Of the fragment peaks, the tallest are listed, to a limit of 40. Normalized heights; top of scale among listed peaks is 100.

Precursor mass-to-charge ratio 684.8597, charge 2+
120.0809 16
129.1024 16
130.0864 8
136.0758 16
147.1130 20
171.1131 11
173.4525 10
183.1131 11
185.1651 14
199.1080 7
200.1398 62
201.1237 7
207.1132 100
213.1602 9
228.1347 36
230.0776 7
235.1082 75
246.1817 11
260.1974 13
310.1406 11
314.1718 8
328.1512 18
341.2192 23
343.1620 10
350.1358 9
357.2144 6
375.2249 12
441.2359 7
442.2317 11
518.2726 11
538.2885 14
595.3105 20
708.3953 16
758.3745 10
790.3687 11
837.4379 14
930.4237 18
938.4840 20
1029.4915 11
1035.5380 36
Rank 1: SFVPTEIGYEVK - 0.99
Mods: none | Molecular formula: C64H97N13O20 | Calculated mass: 1367.6973 Da | Backbone bonds with an ion: 10 of 11 | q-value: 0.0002
Assignments:
120.0809 16 immonium F
129.1024 16 y1-H2O+
130.0864 8 y1-NH3+
136.0758 16 immonium Y
147.1130 20 y1+
171.1131 11 int(IG)
173.4525 10 none
183.1131 11 none
185.1651 14 none
199.1080 7 int(PT)
200.1398 62 none
201.1237 7 none
207.1132 100 a2+
213.1602 9 none
228.1347 36 none
230.0776 7 none
235.1082 75 b2+
246.1817 11 y2+
260.1974 13 none
310.1406 11 int(PTE-H2O)
314.1718 8 none
328.1512 18 int(PTE)
341.2192 23 none
343.1620 10 none
350.1358 9 int(GYE)
357.2144 6 y3-H2O+
375.2249 12 y3+
441.2359 7 int(PTEI)
442.2317 11 none
518.2726 11 y9++
538.2885 14 y4+
595.3105 20 y5+
708.3953 16 y6+
758.3745 10 none
790.3687 11 none
837.4379 14 y7+
930.4237 18 none
938.4840 20 y8+
1029.4915 11 none
1035.5380 36 y9+

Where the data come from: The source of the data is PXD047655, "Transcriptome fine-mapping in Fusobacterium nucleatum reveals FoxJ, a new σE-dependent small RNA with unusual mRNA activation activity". The specimen is from Fusobacterium nucleatum subsp. nucleatum ATCC 23726. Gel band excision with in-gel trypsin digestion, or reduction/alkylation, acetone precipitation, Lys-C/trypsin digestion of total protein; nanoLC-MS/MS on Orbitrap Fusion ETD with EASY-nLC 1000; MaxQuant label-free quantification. Sample details: strain: ATCC 23726; material: cells; genome: NZ_CP028109.1. The protease used was trypsin. Spectra were recorded on Orbitrap Fusion using HCD fragmentation.